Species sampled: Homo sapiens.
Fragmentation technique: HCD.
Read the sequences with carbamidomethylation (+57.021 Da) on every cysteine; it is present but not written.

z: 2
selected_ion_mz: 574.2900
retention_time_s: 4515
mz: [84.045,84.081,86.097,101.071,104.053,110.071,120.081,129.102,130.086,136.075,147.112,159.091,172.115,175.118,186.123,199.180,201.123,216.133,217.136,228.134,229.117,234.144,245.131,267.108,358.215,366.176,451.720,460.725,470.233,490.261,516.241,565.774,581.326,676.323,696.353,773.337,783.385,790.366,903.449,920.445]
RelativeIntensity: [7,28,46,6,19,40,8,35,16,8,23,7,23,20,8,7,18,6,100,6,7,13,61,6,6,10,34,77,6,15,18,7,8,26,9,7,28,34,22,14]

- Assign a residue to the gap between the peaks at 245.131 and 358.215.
  Gap: 113.084 | Match: leucine or isoleucine (L/I) | Residue mass: 113.084

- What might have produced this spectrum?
  MLINGESGQAK
ID confidence: 99%
Also possible: -

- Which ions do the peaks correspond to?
  217.136 -> a2; 245.131 -> b2; 86.097 -> imm(L/I); 129.102 -> y1-H2O; 790.366 -> y8; 84.081 -> imm(K-NH3); 676.323 -> y7; 147.112 -> y1; 903.449 -> y9; 104.053 -> imm(M); 201.123 -> y2-NH3; 130.086 -> y1-NH3; 490.261 -> y5; 773.337 -> y8-NH3; 84.045 -> imm(E-H2O); 565.774 -> prec-NH3^2; 228.134 -> internal-IN; 101.071 -> imm(Q); 358.215 -> b3

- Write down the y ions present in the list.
  y1, y5, y7, y8 and y9.